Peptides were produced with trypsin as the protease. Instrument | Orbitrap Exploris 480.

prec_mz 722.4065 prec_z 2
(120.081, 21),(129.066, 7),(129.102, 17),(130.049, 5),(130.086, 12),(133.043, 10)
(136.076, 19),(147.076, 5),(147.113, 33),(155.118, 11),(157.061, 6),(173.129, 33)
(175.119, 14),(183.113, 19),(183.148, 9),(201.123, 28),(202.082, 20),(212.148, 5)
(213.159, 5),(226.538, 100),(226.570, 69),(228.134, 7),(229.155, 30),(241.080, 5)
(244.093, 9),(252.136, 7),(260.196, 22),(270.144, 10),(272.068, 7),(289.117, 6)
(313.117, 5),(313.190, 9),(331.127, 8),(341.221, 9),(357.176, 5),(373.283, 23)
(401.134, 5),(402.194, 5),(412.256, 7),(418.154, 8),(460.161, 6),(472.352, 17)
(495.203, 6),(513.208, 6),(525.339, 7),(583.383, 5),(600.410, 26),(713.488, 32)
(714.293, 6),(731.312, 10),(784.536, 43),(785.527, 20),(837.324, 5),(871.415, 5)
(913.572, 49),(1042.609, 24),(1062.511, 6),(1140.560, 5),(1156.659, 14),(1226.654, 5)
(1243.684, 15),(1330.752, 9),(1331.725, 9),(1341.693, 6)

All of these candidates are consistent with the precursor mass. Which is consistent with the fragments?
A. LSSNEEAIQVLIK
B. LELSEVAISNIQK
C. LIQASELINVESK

Candidate A: LSSNEEAIQVLIK. Matches among the b and y ions: 14 for A, 1 for B and 1 for C.

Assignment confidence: 99%
Assigned peaks:
129.10	y1-H2O
130.09	y1-NH3
147.11	y1
173.13	a2
183.11	b2-H2O
201.12	b2
202.08	SN internal
213.16	VL internal
228.13	QV internal
244.09	NE internal
260.20	y2
270.14	b3-H2O
289.12	SSN internal
313.12	SNE-H2O internal
331.13	SNE internal
341.22	IQV internal
373.28	y3
402.19	b4
412.26	AIQV internal
418.15	SSNE internal
472.35	y4
583.38	y5-NH3
600.41	y5
713.49	y6
714.29	b7-NH3
731.31	b7
784.54	y7
913.57	y8
1042.61	y9
1156.66	y10
1226.65	y11-NH3
1243.68	y11